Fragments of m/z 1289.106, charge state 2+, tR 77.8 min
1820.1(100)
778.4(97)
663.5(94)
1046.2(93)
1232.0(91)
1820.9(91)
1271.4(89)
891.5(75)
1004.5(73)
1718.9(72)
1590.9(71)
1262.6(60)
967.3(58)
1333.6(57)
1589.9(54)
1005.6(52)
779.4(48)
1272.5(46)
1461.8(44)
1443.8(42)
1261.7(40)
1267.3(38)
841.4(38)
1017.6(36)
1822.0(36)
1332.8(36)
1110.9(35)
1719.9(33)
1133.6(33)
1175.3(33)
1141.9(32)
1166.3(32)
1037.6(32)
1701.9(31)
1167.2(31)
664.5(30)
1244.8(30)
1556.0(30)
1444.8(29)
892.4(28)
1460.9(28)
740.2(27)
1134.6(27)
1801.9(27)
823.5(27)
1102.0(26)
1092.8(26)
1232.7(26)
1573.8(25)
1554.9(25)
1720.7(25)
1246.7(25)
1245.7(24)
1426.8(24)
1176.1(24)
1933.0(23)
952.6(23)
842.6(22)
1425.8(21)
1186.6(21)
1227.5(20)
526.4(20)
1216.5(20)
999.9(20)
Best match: DIEEGTLTEEQAQELIDHFTMK (99%)
PTMs: none; Elemental formula: C110H173N27O42S; Bond coverage: 18 of 21; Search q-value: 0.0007; Protein's organism: Butyrivibrio fibrisolvens; Observed mass: 2576.197 Da; Stretches of unproven order: F19-K22
Annotation:
mz,ion
526.4,y4
663.5,y5
778.4,y6
891.5,y7
1004.5,y8
1133.6,y9
1261.7,y10
1332.8,y11
1460.9,y12
1589.9,y13
1718.9,y14
1820.1,y15
1933.0,y16
967.3,y16^2
1017.6,y17^2
1046.2,y18^2
1110.9,y19^2
1175.3,y20^2
1232.0,y21^2
1444.8,b13
1573.8,b14
1244.8,y10-NH3
1801.9,y15-H2O
841.4,b8-H2O
1426.8,b13-H2O
664.5,y5 isotope
779.4,y6 isotope
842.6,b8-H2O isotope
892.4,y7 isotope
1005.6,y8 isotope
1134.6,y9 isotope
1719.9,y14 isotope
1820.9,y15 isotope

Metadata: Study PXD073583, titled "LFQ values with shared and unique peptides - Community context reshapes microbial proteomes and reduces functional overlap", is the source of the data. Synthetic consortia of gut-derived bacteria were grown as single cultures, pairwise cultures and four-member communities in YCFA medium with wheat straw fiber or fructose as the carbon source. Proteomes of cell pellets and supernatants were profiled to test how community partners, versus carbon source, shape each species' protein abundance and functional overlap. Cell pellets sonicated, proteins separated by SDS-PAGE with in-gel digestion, or S-Trap plus basic pH reversed-phase fractionation for pairwise pellets; supernatants enriched with StrataClean beads then gel. C18 nanoLC, CID data-dependent MS/MS on LTQ Orbitrap, Velos Pro or Elite. Conditions of this sample: medium: YCFA medium. Protease used: trypsin. MS2 fragmentation method: CID. MS2 resolution: low (0.5 m/z tolerance).